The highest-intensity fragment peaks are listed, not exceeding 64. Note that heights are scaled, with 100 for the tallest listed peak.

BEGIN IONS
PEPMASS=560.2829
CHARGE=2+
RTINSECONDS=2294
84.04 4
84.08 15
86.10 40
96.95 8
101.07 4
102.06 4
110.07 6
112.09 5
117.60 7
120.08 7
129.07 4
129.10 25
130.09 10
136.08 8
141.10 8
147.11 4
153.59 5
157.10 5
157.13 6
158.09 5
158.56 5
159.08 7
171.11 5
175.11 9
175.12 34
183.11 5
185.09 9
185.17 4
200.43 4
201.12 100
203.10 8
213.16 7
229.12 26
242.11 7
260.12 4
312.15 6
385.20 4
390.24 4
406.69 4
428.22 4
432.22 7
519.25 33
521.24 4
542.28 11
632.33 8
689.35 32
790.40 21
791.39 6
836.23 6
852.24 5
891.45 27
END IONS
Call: DITTGISAADR, 99%
Chemical formula: C45H78N14O19
Mass error: -4.9 ppm
Explained intensity: 66%
Taxon: Nitrospira moscoviensis
Order not shown by the fragments: D1-I2, A8-D10
What each peak is: imm(L/I) = 86.10; imm(R-NH3) = 112.09; y1-NH3 = 158.09; internal TG = 159.08; internal GI = 171.11; internal TT-CO = 175.11; y1 = 175.12; internal TT-H2O = 185.09; a2 = 201.12; internal TT = 203.10; b2 = 229.12; internal TTG-H2O = 242.11; internal TTG = 260.12; b3-H2O = 312.15; y4 = 432.22; y5 = 519.25; y6 = 632.33; y7 = 689.35; y8 = 790.40; y9 = 891.45

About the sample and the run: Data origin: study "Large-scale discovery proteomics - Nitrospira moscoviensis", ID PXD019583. Taxonomy: Nitrospira moscoviensis. Sample details: run type: fraction series; strain: M-1; genome: NZ_CP011801.1; material: cells; medium: NOB mineral salts medium with nitrite; setting: membrane bioreactor, steady state; extract: soluble protein fraction, high pH reversed-phase fractionated; fraction: high pH fraction 2. Proteolysis was carried out with trypsin. What were the spectra measured on? Q Exactive.